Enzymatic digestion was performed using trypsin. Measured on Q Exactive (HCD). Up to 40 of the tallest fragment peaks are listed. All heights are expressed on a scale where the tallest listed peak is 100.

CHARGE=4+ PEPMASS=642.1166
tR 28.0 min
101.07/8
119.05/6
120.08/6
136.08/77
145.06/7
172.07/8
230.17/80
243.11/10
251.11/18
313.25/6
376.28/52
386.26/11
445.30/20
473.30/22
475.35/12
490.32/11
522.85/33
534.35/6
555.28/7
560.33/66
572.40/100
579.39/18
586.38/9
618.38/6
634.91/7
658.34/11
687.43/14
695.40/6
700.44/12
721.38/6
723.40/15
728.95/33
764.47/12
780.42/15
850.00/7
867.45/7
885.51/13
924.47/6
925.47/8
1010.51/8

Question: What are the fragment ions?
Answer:
- y1, 376.28
- y2, 475.35
- y3, 572.40
- y4, 687.43
- y5++, 522.85
- y6++, 579.39
- y8++, 700.44
- y9++, 728.95
- y10++, 764.47
- y12++, 850.00
- b2, 445.30
- b3, 560.33
- b4, 723.40
- b5, 780.42
- b6, 867.45
- b7, 924.47
- b9++, 555.28
- y7-NH3++, 634.91
- a4, 695.40
- GS internal, 145.06
- GN internal, 172.07
- NQ internal, 243.11
- K(tmt)D internal, 473.30
- IK(tmt)D internal, 586.38
- immonium Q, 101.07
- immonium Y, 136.08
- whole tag, 230.17

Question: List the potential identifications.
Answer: SK(tmt)DYGSGNAGNQIK(tmt)DPVK(tmt), probability 99%